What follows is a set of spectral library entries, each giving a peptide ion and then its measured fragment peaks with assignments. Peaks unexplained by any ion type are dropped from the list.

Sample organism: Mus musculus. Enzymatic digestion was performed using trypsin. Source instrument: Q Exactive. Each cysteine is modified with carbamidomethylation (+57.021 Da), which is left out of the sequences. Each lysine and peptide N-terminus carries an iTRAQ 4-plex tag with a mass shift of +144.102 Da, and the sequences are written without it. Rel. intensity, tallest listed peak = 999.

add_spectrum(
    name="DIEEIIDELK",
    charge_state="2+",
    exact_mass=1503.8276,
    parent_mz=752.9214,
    Mz=[631.305,260.136,291.214,404.298,502.263,533.342,761.453,648.369,744.388,373.220,515.331,874.537,345.225,1132.622,603.311,1003.578,145.108,972.503,358.160,474.268,1245.706,259.092,372.176,229.118,716.396,243.133,215.139,985.571,1114.609,1101.542,857.477,245.076,471.244,342.201,201.123,613.292,354.164,630.360,485.259,726.378,102.055],
    RelativeIntensity=[999,892,762,538,458,427,363,320,310,274,212,190,182,138,126,125,125,114,112,111,91,85,85,81,55,54,50,49,47,47,47,42,39,36,34,27,27,26,26,21,19],
    ion=["b4","b1","y1","y2","b3","y3","y5","y4","b5","b2","y3-H2O","y6","a2","y8","a4","y7","tag ion","b7","int(IDE)","a3","y9","int(EE)","int(IEE)","int(ID)","a5","int(IE)","int(IE-CO)","y7-H2O","y8-H2O","b8","b6","int(DE)","int(EIID)","int(IID)","int(ID-CO)","b4-H2O","int(IEE-H2O)","y4-H2O","int(IEEI)","b5-H2O","E immonium"]
)
Conf.: confident

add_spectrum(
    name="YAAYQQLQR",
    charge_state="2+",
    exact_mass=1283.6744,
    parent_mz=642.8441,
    Mz=[175.119,977.516,145.108,450.247,906.478,835.443,136.076,422.254,308.173,613.310,379.210,158.092,672.380,286.150,741.368,280.178,101.071,303.177,306.144,416.261,420.186,869.427,112.087],
    RelativeIntensity=[999,981,734,478,419,360,315,302,244,210,200,199,184,156,148,142,134,105,102,101,101,96,92],
    ion=["y1","y8","tag ion","b3","y7","y6","Y immonium","a3","b1","b4","b2","y1-NH3","y5","y2-NH3","b5","a1","Q immonium","y2","int(AAY)","y3","int(YQQ)","b6","R-NH3 immonium"]
)
Conf.: confident

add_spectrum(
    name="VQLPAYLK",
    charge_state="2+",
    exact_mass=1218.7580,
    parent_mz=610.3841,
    Mz=[291.215,735.453,372.236,145.108,404.299,136.076,567.363,485.321,244.177,332.160,848.537,169.097,638.400,457.326,216.182,344.241,959.573],
    RelativeIntensity=[999,819,666,504,436,361,257,204,189,182,122,116,113,107,94,68,59],
    ion=["y1","y5","b2","tag ion","y2","Y immonium","y3","b3","b1","int(PAY)","y6","int(PA)","y4","a3","a1","a2","y7-NH3"]
)
Conf.: confident

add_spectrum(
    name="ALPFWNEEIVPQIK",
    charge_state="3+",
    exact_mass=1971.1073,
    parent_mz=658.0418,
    Mz=[629.410,573.352,404.299,291.215,329.230,1131.559,226.118,315.208,159.092,515.330,759.432,728.479,873.474,1002.516,244.093,731.437,545.357,532.357,102.055,120.081,803.336,301.130,259.092,216.146,674.290,145.109,514.348,545.251,226.082,306.695,373.135,245.128,426.283,198.124,1114.532,241.082,197.128],
    RelativeIntensity=[999,502,500,425,247,208,204,201,199,158,151,133,125,115,110,109,107,103,72,70,68,66,63,59,57,55,55,55,52,52,49,46,39,39,35,34,34],
    ion=["y4","b4","y2","y1","b2","b8","int(PQ)","y4++","W immonium","y3-NH3","b5","y5","b6","b7","int(NE)","a5","a4","y3","E immonium","F immonium","int(PFWNEE)","int(WN)","int(EE)","b1","int(PFWNE)","tag ion","y3-H2O","int(PFWN)","int(NE-H2O)","y4-NH3++","int(NEE)","int(PF)","b3","int(PQ-CO)","b8-NH3","int(EE-H2O)","int(VP)"]
)
Conf.: confident

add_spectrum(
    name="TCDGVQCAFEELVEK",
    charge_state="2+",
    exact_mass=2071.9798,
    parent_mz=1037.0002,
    Mz=[291.215,521.216,578.237,420.256,402.247,677.304,519.327,805.362,406.159,649.310,145.109,218.161,246.157,632.410,120.081,277.120,508.184,259.092],
    RelativeIntensity=[999,837,750,558,370,339,338,262,260,246,206,200,189,165,159,155,131,130],
    ion=["y1","b3","b4","y2","y2-H2O","b5","y3","b6","int(FEE)","a5","tag ion","a1","b1","y4","F immonium","int(FE)","int(CAFE)","int(EE)"]
)
Conf.: confident

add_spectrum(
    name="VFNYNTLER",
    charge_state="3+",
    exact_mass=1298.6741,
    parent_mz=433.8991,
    Mz=[136.076,175.119,145.109,120.081,505.289,304.161,158.092,244.177,518.294,417.244,615.310,216.182,477.293,287.134,391.246,102.055,632.334],
    RelativeIntensity=[999,697,468,440,295,215,205,188,171,136,128,99,92,91,86,70,63],
    ion=["Y immonium","y1","tag ion","F immonium","b3","y2","y1-NH3","b1","y4","y3","y5-NH3","a1","a3","y2-NH3","b2","E immonium","y5"]
)
Conf.: confident